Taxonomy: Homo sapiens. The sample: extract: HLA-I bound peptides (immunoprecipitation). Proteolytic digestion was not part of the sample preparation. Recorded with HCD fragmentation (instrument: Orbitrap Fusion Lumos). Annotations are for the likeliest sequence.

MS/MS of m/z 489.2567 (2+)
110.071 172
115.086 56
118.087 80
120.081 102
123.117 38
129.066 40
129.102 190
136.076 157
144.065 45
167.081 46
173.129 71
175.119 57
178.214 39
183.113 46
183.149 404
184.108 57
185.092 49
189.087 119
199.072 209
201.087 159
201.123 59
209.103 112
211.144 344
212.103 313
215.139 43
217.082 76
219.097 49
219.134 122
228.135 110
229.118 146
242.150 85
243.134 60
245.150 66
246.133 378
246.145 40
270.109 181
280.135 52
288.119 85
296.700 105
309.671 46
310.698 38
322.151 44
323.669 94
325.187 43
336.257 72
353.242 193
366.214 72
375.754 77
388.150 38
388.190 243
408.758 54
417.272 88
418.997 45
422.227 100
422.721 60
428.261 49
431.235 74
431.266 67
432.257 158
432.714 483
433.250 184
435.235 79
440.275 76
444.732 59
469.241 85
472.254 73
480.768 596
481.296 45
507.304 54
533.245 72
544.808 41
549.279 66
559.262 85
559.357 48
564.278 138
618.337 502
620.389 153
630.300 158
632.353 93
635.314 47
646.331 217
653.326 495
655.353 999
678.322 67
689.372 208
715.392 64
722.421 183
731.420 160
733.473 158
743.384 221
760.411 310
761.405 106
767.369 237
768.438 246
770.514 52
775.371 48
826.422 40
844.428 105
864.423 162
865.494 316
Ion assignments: y(2) +EA = 219.10, y(4) +HL = 469.24, y(6) +PS = 653.33, y(7) +N = 767.37, y(8) +P = 864.42, y(8)++ = 432.71, b(2) +LP = 211.14, b(3) +N = 325.19, b(6) +PSH = 646.33, b(6)++ = 323.67, b(8)++ +LE = 444.73, y(2)-H2O = 201.09, y(6)-H2O = 635.31, a(2) = 183.15, int(PSH) = 322.15, int(PSHL) = 435.24, int(PNPSH) = 533.25, int(PSHLE) = 564.28, imm(H) = 110.07
Sequences that fit: {"LPNPSHLEA": "99%"}
Mods: none | Formula: C43H68N12O14 | Mass error: +1.1 ppm | Bonds covered: 7 of 8 | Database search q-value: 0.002 | Source protein: 2-oxoadipate dehydrogenase complex component E1 (DHTKD1, Q96HY7) | Taxon: Homo sapiens
Probably co-isolated: DTAAWTVGR (2+), giving y(1) = 175.12, b(2) = 217.08, b(3) = 288.12, y(4) = 432.26, y(5) = 618.34, y(6) = 689.37, y(7) = 760.41